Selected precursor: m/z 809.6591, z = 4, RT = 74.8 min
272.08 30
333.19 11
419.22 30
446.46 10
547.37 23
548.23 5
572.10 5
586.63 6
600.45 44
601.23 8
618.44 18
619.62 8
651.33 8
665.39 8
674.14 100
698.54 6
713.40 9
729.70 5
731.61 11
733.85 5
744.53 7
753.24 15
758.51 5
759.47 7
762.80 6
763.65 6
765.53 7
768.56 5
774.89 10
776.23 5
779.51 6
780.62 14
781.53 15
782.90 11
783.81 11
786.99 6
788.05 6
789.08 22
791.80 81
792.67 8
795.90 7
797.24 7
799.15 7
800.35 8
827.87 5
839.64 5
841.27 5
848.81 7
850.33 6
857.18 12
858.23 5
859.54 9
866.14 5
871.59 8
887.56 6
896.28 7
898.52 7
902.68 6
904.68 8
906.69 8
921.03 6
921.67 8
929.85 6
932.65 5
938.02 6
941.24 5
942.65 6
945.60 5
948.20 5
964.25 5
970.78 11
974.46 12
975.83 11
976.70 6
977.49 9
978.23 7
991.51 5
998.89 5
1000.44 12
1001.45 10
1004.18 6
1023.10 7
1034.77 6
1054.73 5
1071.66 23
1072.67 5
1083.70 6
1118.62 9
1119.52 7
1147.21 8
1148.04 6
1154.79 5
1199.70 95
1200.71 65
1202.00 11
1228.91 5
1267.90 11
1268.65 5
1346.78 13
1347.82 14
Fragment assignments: y7+ 780.62, y9+ +QY 1071.66, y12+ +SST 1346.78, y12++ 674.14, y16++ 921.03, y17++ +I 977.49, b14++ 791.80, b17++ +GNH 945.60, b21++ 1147.21, b22++ +Y 1228.91, y6-H2O+ 665.39, y9+ isotope 1072.67, y12+ isotope 1347.82
What it could be:
- LGVTADDVK(cam)NVIIWGNHSSTQYPDVNHAK (prob. 20%)
- (cam)-LGVTADDVKNVIIWGNHSSTQYPDVNHAK (prob. 5%)
- anything else (prob. 75%)
Too few site-determining ions to place the modification firmly.
Neutral mass: 3234.607 Da

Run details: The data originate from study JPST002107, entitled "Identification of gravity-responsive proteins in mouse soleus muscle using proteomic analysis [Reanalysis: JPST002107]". Source organism: Mus musculus. Conditions of this sample: strain: C57BL/6J; material: soleus muscle; treatment: hypergravity. Digest: trypsin. Instrument: LTQ Orbitrap Elite. Fragments were measured at unit resolution, so match them within 0.5 m/z.